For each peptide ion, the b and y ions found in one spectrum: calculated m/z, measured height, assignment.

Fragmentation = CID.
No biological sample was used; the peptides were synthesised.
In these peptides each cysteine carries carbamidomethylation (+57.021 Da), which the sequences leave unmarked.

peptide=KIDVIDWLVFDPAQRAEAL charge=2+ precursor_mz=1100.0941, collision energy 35
357.213(1) [b3]
456.282(1) [b4]
541.816(1) [b9++]
559.320(2) [y5]
569.366(3) [b5]
684.393(16) [b6]
687.378(1) [y6]
820.938(2) [b14++]
855.468(100) [y8]
870.472(6) [b7]
898.988(2) [b15++]
934.507(4) [b16++]
970.495(16) [y9]
983.556(14) [b8]
999.028(20) [b17++]
1034.547(20) [b18++]
1036.047(2) [y18++]
1082.625(19) [b9]
1117.564(18) [y10]
1216.632(21) [y11]
1229.693(12) [b10]
1329.716(12) [y12]
1344.720(46) [b11]
1515.795(24) [y13]
1630.822(9) [y14]
1640.868(2) [b14]
1743.906(3) [y15]
1842.975(3) [y16]
1958.002(2) [y17]

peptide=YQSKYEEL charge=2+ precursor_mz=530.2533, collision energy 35
261.145(3) [y2]
292.129(43) [b2]
379.161(3) [b3]
448.722(2) [y7++]
464.706(33) [b7++]
507.256(8) [b4]
553.250(2) [y4]
670.320(2) [b5]
681.345(5) [y5]
768.377(100) [y6]
799.362(13) [b6]
896.436(2) [y7]
928.405(18) [b7]

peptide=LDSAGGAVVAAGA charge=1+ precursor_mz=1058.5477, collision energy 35
487.287(7) [y6]
558.325(4) [y7]
572.267(2) [b7]
615.346(1) [y8]
671.336(21) [b8]
672.367(2) [y9]
770.404(42) [b9]
841.441(51) [b10]
912.479(100) [b11]
945.464(2) [y12]
969.500(74) [b12]

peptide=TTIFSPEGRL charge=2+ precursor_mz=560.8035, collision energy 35
203.103(12) [b2]
288.203(1) [y2]
316.187(14) [b3]
329.680(1) [y6++]
345.224(6) [y3]
403.214(2) [y7++]
459.756(37) [y8++]
463.255(30) [b4]
474.267(4) [y4]
495.256(27) [b9++]
510.280(3) [y9++]
550.287(24) [b5]
571.320(80) [y5]
647.340(1) [b6]
658.352(89) [y6]
776.383(3) [b7]
805.420(100) [y7]
918.504(37) [y8]
989.505(2) [b9]

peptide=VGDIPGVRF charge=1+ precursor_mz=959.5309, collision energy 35
575.330(7) [y5]
688.414(100) [y6]
794.452(5) [b8]
803.441(2) [y7]

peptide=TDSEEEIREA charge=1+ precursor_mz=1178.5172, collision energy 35
488.283(9) [y4]
617.325(4) [y5]
746.368(11) [y6]
875.411(2) [y7]
960.427(7) [b8]
962.443(100) [y8]
1077.469(1) [y9]
1089.469(6) [b9]

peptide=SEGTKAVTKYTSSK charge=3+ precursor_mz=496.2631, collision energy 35
217.082(13) [b2]
234.145(1) [y2]
274.103(1) [b3]
293.148(2) [y5++]
321.177(3) [y3]
357.195(5) [y6++]
375.151(1) [b4]
407.719(6) [y7++]
422.225(9) [y4]
451.751(3) [b9++]
457.253(5) [y8++]
533.282(3) [b10++]
556.819(6) [y10++]
574.283(3) [b6]
585.288(30) [y5]
607.343(7) [y11++]
627.322(15) [b12++]
635.854(100) [y12++]
670.838(4) [b13++]
673.352(6) [b7]
700.375(7) [y13++]
713.383(6) [y6]
774.399(6) [b8]
814.430(5) [y7]
902.494(1) [b9]
913.499(3) [y8]
984.536(3) [y9]

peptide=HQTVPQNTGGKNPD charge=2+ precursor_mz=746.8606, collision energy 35
231.098(7) [y2]
266.125(21) [b2]
345.140(6) [y3]
367.172(6) [b3]
466.241(41) [b4]
514.244(2) [y10++]
530.257(5) [y5]
574.794(9) [b11++]
587.278(11) [y6]
614.302(20) [y12++]
631.815(62) [b12++]
678.331(16) [y13++]
680.342(15) [b13++]
688.326(11) [y7]
691.352(9) [b6]
802.369(2) [y8]
805.395(6) [b7]
906.443(4) [b8]
963.464(5) [b9]
1020.486(5) [b10]
1027.480(100) [y10]
1126.549(7) [y11]
1148.581(36) [b11]
1227.596(34) [y12]
1262.624(6) [b12]
1355.655(3) [y13]

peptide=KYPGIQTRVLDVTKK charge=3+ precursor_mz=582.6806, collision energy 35
275.208(3) [y2]
292.166(5) [b2]
475.324(7) [y4]
479.806(1) [y8++]
636.359(6) [b11++]
679.412(3) [y12++]
727.938(100) [y13++]
736.417(4) [b13++]
800.464(12) [b14++]
809.470(33) [y14++]

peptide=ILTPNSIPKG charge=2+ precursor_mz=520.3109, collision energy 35
227.175(29) [b2]
301.187(29) [y3]
328.223(25) [b3]
356.703(4) [y7++]
407.227(46) [y8++]
414.271(2) [y4]
463.769(6) [y9++]
482.795(2) [b9++]
501.303(6) [y5]
615.346(2) [y6]
626.351(2) [b6]
712.399(52) [y7]
739.435(19) [b7]
813.446(100) [y8]
926.531(4) [y9]

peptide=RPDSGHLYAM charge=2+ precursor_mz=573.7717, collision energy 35
221.095(3) [y2]
254.161(3) [b2]
325.654(11) [b6++]
369.188(8) [b3]
382.196(40) [b7++]
384.159(5) [y3]
463.728(79) [b8++]
497.243(2) [y4]
499.246(100) [b9++]
513.242(1) [b5]
650.300(16) [b6]
763.385(23) [b7]
778.355(4) [y7]
893.382(2) [y8]
926.448(4) [b8]

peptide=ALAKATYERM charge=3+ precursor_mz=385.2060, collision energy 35
185.128(7) [b2]
299.636(1) [y4++]
435.202(2) [y3]
449.726(2) [y7++]
485.245(100) [y8++]
541.787(4) [y9++]

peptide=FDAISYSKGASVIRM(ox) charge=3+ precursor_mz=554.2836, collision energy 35
263.103(18) [b2]
311.173(3) [y5++]
322.154(2) [y2]
334.140(19) [b3]
375.202(1) [y7++]
435.238(13) [y3]
439.250(4) [y8++]
447.224(16) [b4]
456.727(2) [b8++]
482.766(6) [y9++]
485.237(2) [b9++]
520.756(7) [b10++]
534.256(10) [b5]
564.298(14) [y10++]
607.814(99) [y11++]
613.806(5) [b12++]
621.339(12) [y5]
664.356(27) [y12++]
670.348(2) [b13++]
692.376(4) [y6]
697.319(3) [b6]
699.874(100) [y13++]
748.399(7) [b14++]
749.397(7) [y7]
757.388(20) [y14++]
1040.505(2) [b10]